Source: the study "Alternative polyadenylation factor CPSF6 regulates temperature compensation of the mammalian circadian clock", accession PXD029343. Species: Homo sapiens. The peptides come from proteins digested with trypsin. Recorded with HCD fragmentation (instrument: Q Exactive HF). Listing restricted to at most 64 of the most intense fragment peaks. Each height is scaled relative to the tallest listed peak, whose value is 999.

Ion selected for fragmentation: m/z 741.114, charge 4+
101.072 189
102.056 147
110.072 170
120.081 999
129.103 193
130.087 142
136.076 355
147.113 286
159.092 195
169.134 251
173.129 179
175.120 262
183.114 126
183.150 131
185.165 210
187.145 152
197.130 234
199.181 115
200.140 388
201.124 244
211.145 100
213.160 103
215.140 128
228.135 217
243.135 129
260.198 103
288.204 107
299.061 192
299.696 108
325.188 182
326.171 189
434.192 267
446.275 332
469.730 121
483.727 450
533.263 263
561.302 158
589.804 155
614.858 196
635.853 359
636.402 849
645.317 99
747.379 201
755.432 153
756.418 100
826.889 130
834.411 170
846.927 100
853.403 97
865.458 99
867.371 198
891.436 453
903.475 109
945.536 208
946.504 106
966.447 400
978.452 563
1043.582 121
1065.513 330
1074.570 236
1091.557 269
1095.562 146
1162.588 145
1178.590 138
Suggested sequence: GHSHFVSDVVISSDGQFALSGSWDGTLR - almost certain
Mods: none; Matched intensity: 52%; Cleavages seen: 14 of 27; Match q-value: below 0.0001; Protein: Small ribosomal subunit protein RACK1 (RACK1, P63244); Protein positions: 61-88; Precursor neutral mass: 2960.427 Da; Order not fixed by the main ion series: G1-D8, S12-Q16, L19-S20, G25-T26
Peak assignments:
* 175.120 = y1
* 288.204 = y2
* 446.275 = y4
* 561.302 = y5
* 747.379 = y6
* 834.411 = y7
* 891.436 = y8
* 1091.557 = y10
* 1162.588 = y11
* 867.371 = b8
* 434.192 = b8++
* 966.447 = b9
* 483.727 = b9++
* 1065.513 = b10
* 533.263 = b10++
* 1178.590 = b11
* 589.804 = b11++
* 826.889 = b16++
* 173.129 = int. IS-CO
* 183.114 = int. IS-H2O
* 185.165 = int. VI-CO
* 187.145 = int. TL-CO
* 197.130 = int. TL-H2O
* 201.124 = int. IS
* 213.160 = int. VI
* 215.140 = int. TL
* 101.072 = imm Q
* 110.072 = imm H
* 120.081 = imm F
* 159.092 = imm W